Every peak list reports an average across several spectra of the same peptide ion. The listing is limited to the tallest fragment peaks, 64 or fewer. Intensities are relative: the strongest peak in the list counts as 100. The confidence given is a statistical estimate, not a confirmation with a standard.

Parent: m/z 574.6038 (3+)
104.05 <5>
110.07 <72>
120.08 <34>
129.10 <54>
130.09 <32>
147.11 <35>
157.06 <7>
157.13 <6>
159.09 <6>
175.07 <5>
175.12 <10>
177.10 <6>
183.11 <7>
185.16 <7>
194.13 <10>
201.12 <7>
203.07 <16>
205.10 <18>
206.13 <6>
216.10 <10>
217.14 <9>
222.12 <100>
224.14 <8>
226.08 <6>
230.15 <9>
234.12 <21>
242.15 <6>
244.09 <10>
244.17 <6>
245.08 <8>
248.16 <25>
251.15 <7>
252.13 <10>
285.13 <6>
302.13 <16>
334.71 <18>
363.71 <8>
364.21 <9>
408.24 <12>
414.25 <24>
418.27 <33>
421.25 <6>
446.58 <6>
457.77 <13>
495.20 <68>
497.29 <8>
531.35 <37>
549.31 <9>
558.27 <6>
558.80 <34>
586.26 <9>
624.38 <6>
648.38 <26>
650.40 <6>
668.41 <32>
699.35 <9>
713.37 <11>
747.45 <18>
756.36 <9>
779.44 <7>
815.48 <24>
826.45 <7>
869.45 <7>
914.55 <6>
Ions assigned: [(147.11, "y1"), (248.16, "y2"), (418.27, "y4"), (531.35, "y5"), (668.41, "y6"), (334.71, "y6++"), (815.48, "y7"), (408.24, "y7++"), (914.55, "y8"), (457.77, "y8++"), (558.80, "y10++"), (129.10, "y1-H2O"), (130.09, "y1-NH3"), (230.15, "y2-H2O"), (201.12, "y4-NH3++"), (650.40, "y6-H2O"), (175.07, "SD-CO internal"), (203.07, "SD internal"), (251.15, "HL internal"), (285.13, "FH internal"), (302.13, "SDV internal"), (421.25, "HLGL internal"), (104.05, "Imm-M"), (110.07, "Imm-H"), (120.08, "Imm-F")]
Leading candidate: YM[Oxidation]S[Phospho]KSDVFHLGLTK
Estimated confidence: 70%
Other possibilities: Y[Phospho]M[Oxidation]SKSDVFHLGLTK 20%; YM[Oxidation]SKS[Phospho]DVFHLGLTK 10%

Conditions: organism=Escherichia coli. How were the ions fragmented? By HCD.